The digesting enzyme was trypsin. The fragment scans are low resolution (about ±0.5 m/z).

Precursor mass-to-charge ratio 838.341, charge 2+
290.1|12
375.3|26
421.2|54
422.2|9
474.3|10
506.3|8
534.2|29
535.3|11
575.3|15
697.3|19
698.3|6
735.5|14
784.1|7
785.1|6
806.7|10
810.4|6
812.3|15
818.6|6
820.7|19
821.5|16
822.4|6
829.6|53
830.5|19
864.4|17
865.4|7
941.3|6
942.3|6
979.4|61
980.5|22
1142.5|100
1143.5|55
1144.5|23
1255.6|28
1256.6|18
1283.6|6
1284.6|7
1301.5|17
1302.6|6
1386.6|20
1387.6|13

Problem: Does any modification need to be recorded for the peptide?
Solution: Yes, modified as follows: carbamidomethylation on C1 and carbamidomethylation on C8.

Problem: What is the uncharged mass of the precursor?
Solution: (m/z − 1.00728) × 2 = 1674.667 Da.

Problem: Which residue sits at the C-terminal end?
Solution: Lysine, written K.

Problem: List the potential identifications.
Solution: C[+57.0215]EMIYDEC[+57.0215]TVNNK
Estimated probability: 99%

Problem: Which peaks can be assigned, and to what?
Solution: b2 at 290.1, y3 at 375.3, b3 at 421.2, b3 iso1 at 422.2, y4 at 474.3, a4 at 506.3, b4 at 534.2, b4 iso1 at 535.3, y5 at 575.3, b5 at 697.3, b5 iso1 at 698.3, y6 at 735.5, b6 at 812.3, prec-H2O++ at 829.6, y7 at 864.4, y7 iso1 at 865.4, b7 at 941.3, y8 at 979.4, y8 iso1 at 980.5, y9 at 1142.5, y9 iso1 at 1143.5, y10 at 1255.6, y10 iso1 at 1256.6, b10-H2O at 1283.6, b10-NH3 at 1284.6, b10 at 1301.5, b10 iso1 at 1302.6, y11 at 1386.6, y11 iso1 at 1387.6

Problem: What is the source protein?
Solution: Fibropellin-1 (A0A8W8JHD7), residues 2308 to 2320 (shared; other genes: 2).